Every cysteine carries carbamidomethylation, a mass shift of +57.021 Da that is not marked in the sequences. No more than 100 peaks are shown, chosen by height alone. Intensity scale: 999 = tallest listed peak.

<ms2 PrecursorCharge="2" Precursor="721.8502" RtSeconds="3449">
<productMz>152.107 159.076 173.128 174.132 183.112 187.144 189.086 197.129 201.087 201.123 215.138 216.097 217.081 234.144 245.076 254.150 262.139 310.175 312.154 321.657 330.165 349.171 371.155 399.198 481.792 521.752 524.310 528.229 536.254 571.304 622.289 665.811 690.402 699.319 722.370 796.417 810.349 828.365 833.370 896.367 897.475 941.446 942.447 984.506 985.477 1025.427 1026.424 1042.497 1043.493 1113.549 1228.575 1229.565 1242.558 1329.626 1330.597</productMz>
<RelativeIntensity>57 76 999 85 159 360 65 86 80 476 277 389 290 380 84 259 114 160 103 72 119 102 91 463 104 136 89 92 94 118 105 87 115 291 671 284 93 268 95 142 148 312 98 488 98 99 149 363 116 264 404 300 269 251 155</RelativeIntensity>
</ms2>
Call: LTDESTGQSTLYK [very likely]
PTMs: none; Elemental formula: C61H99N15O25; Calculated monoisotopic mass: 1441.6937 Da; Bond coverage: 8 of 12; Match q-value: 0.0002; Species: Pseudomonas aeruginosa; Observed mass: 1441.686 Da; Residues the ladder does not order: G7-S9, T10-L11, Y12-K13
Fragment annotation: 187.144 a2; 197.129 b2-H2O; 215.138 b2; 310.175 y2; 312.154 b3-H2O; 330.165 b3; 524.310 y4; 528.229 b5-H2O; 796.417 y7; 897.475 y8; 984.506 y9; 1113.549 y10; 1228.575 y11; 1329.626 y12

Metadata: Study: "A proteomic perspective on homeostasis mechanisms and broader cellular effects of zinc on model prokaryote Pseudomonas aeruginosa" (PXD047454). The analysed material came from Pseudomonas aeruginosa PAO1. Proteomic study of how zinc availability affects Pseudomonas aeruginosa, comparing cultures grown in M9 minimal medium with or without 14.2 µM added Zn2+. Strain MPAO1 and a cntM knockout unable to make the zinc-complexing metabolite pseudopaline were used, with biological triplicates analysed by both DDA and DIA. The sample: material: cells; medium: M9 minimal medium; time: 16 h (mid-log phase). Digestion was done with trypsin. The mass spectrometer was Q Exactive.